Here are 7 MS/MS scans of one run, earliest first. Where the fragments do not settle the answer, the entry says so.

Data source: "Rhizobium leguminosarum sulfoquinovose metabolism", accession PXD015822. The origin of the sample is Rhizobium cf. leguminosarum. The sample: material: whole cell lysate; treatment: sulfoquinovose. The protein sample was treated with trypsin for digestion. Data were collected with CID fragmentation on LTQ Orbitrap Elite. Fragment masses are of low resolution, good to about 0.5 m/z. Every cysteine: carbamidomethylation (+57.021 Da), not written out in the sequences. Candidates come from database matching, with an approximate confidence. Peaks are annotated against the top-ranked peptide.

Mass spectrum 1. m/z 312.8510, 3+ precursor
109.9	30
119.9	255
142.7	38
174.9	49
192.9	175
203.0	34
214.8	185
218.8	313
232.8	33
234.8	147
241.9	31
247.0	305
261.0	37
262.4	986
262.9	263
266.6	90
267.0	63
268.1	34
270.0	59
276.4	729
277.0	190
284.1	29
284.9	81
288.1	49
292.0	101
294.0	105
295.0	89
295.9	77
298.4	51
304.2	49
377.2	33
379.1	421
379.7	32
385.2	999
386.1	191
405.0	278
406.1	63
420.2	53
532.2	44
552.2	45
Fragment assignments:
  174.9 y1
  288.1 y2
  385.2 y3
  192.9 y3 2+
  532.2 y4
  266.6 y4 2+
  420.2 y7 2+
  292.0 b3
  405.0 b4
  203.0 b4 2+
  552.2 b5
  276.4 b5 2+
  109.9 immonium H
  119.9 immonium F
  386.1 y3 isotope
  406.1 b4 isotope
Rank 1: PGHIFPLR
Est. probability: 0.99
Molecular formula: C45H69N13O9
Matched intensity: 47%
Residues whose order the peaks leave open: G2-H3

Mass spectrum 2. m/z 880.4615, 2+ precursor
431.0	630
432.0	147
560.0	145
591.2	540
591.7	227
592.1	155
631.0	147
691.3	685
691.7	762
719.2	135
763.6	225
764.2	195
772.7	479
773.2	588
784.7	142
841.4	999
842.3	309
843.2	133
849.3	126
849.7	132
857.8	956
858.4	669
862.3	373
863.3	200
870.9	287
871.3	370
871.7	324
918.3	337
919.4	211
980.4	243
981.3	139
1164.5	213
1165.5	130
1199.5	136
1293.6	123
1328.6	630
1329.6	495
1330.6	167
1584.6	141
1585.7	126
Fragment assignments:
  431.0 y4
  841.4 y8
  591.2 y11 2+
  691.7 y13 2+
  918.3 b8
  1199.5 b11
  1328.6 b12
  1584.6 b15
  980.4 y9-NH3
  1164.5 y11-NH3
  1293.6 y12-NH3
  631.0 b6-H2O
  560.0 y5 or b5-H2O
  871.3 parent-H2O 2+
  871.7 parent-NH3 2+
  432.0 y4 isotope
  842.3 y8 isotope
  919.4 b8 isotope
  981.3 y9-NH3 isotope
  1165.5 y11-NH3 isotope
  1329.6 b12 isotope
  1585.7 b15 isotope
Rank 1: TFEAEAIRPAIEAGQR selected as M+1
Est. probability: 0.90
Molecular formula: C76H123N23O25
Matched intensity: 55%
Residues whose order the peaks leave open: T1-E3, A4-E5, A6-R8, P9-I11, A13-Q15

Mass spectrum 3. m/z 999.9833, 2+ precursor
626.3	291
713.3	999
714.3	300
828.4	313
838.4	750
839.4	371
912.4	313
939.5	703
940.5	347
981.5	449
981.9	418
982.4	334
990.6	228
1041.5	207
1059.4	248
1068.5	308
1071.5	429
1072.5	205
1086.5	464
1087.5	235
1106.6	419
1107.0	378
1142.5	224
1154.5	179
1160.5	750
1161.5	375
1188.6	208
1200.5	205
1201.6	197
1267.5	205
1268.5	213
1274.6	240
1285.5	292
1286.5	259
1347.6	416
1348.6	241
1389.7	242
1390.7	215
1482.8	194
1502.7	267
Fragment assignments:
  713.3 y6
  828.4 y7
  1071.5 y9
  1200.5 y10
  1347.6 y11
  1041.5 b8
  1285.5 b10
  1267.5 b10-H2O
  1268.5 b10-NH3
  990.6 parent-H2O 2+
  714.3 y6 isotope
  1072.5 y9 isotope
  1286.5 b10 isotope
  1348.6 y11 isotope
Rank 1: QIDFFFENEDPSLQIR selected as M+1
Est. probability: 0.90
Molecular formula: C91H132N22O29
Matched intensity: 33%
Residues whose order the peaks leave open: Q1-F5, P11-R16

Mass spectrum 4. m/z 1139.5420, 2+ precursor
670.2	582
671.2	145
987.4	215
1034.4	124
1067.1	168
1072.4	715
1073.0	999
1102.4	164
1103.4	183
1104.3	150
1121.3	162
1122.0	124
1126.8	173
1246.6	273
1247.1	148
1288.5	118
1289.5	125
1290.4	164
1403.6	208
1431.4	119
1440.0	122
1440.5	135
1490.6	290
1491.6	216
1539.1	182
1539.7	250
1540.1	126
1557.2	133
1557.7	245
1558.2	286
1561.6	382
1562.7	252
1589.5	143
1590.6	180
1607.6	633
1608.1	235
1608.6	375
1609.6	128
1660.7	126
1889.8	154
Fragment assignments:
  670.2 y7
  987.4 y10
  1102.4 y11
  1288.5 y12
  1403.6 y13
  1490.6 y14
  1561.6 y15
  1660.7 y16
  1290.4 b11
  1607.6 b14
  1589.5 b14-H2O
  671.2 y7 isotope
  1491.6 y14 isotope
  1562.7 y15 isotope
Rank 1: IECTLVASDWDGM(+15.99)IPALNAGK selected as M+1
Est. probability: 0.90
Molecular formula: C98H157N25O33S2
Matched intensity: 38%
Residues whose order the peaks leave open: I1-L5, G12-I14, P15-K21

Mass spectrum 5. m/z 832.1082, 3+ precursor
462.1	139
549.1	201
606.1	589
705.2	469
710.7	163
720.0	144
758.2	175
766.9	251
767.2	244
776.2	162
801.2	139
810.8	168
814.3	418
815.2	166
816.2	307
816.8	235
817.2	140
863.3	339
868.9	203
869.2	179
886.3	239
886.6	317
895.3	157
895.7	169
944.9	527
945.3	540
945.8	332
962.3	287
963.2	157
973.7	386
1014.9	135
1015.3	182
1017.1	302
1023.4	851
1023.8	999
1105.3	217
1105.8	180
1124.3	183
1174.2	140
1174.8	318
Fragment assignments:
  462.1 y4
  549.1 y5
  606.1 y6
  705.2 y7
  776.2 y8
  863.3 y9
  962.3 y10
  868.9 y18 2+
  1023.8 y21 2+
  1105.3 y22 2+
  710.7 b14 2+
  766.9 b15 2+
  816.2 b16 2+
  895.7 b18 2+
  944.9 b19 2+
  973.7 b20 2+
  1017.1 b21 2+
  1124.3 b23 2+
  1174.8 b24 2+
  886.3 b18-H2O 2+
  963.2 y10 isotope
Rank 1: N(+0.98)AVYPIVPGHEIAGIVSAVGSDVTK
Est. probability: 0.95
Molecular formula: C112H180N28O36
Matched intensity: 58%
Residues whose order the peaks leave open: N1-V3, P5-V7, P8-G14, D22-V23

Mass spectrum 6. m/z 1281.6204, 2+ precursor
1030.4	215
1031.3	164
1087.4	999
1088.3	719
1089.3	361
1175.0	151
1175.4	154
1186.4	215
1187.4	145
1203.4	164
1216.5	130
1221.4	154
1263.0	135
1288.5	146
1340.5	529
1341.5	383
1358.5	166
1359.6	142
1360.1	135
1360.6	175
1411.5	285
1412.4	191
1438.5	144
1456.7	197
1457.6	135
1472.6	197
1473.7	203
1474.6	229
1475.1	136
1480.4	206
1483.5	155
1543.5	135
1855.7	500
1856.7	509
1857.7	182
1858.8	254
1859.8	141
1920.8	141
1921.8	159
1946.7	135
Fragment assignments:
  1030.4 y9
  1087.4 y10
  1186.4 y11
  1358.5 y13
  1216.5 y23 2+
  1473.7 b14
  1031.3 y9 isotope
  1088.3 y10 isotope
  1187.4 y11 isotope
  1359.6 y13 isotope
  1474.6 b14 isotope
Rank 1: EMIEISPFAALATVGPEGLDCSPR selected as M+2
Est. probability: 0.35
Other candidates: EM(+15.99)IDISPFAALATVGPEGLDCSPR 0.15
More than one peptide fits the precursor and some of the fragments.

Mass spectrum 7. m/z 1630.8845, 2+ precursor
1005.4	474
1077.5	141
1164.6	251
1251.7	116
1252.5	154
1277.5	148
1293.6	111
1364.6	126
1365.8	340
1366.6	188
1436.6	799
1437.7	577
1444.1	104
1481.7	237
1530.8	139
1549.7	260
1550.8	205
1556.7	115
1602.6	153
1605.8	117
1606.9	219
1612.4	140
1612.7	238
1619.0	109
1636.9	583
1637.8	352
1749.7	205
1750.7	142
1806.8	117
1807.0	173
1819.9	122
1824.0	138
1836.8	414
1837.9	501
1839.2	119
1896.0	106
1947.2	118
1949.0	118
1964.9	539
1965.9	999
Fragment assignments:
  1077.5 y9
  1251.7 y11
  1365.8 y12
  1436.6 y13
  1549.7 y14
  1636.9 y15
  1836.8 y17
  1964.9 y18
  1824.0 b17
  1819.9 y17-NH3
  1605.8 b15-H2O
  1164.6 y10 or b11-H2O
  1366.6 y12 isotope
  1437.7 y13 isotope
  1550.8 y14 isotope
  1637.8 y15 isotope
  1837.9 y17 isotope
Rank 1: LSALQTQQQLAIQSLSIANSSSQNILSLFR selected as M+1
Est. probability: 0.75
Other candidates: LSALQTQQQLAIQSLSIAN(+0.98)SSSQNILSLFR 0.10
Deamidation and a 13C precursor both add about 1 Da.